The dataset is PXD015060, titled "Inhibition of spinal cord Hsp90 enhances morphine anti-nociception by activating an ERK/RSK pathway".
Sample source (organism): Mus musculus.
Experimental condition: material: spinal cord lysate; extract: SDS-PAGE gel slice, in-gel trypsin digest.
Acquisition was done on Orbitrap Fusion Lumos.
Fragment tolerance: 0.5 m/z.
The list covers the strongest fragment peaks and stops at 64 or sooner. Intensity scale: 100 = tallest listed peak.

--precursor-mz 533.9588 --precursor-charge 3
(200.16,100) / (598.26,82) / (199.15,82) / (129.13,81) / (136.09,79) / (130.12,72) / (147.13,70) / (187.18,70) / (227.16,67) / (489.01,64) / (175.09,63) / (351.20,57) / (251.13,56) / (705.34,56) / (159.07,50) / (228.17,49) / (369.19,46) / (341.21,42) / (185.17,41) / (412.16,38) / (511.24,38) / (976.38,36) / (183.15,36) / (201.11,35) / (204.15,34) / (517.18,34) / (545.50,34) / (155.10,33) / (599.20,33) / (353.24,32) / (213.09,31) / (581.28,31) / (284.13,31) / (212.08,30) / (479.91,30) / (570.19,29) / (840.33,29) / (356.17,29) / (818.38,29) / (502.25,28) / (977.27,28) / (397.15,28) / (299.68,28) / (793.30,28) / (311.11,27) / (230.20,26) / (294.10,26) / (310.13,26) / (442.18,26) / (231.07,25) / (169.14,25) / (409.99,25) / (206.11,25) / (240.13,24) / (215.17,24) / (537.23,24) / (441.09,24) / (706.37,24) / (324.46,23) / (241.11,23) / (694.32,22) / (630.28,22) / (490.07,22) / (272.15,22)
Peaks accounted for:
147.13: y1 +K
204.15: y2 +G
341.21: y3 +H
412.16: y4 +A
705.34: y7 +GHV
818.38: y8 +I
409.99: y8++
976.38: y10 +GT
489.01: y10++
183.15: b2 +[-17.0265]-QA
284.13: b3 +T
397.15: b4 +I
129.13: y1-H2O
155.10: a2
511.24: y5 or b5
545.50: y11++ or b11++
630.28: b13++ or y6-H2O
706.37: y7 isotope
977.27: y10 isotope
Assignment: [-17.0265]-QATINIGTIGHVAHGK
ID confidence: 0.99
PTMs: ammonia loss on the N-terminus
Calculated monoisotopic mass: 1598.8529 Da
Precursor error: +1.0 ppm
Intensity explained: 30%
Bonds covered: 10 of 15
Observed mass: 1598.855 Da
Order not shown by the fragments: Q1-A2, N5-I6, G7-T8, G10-V12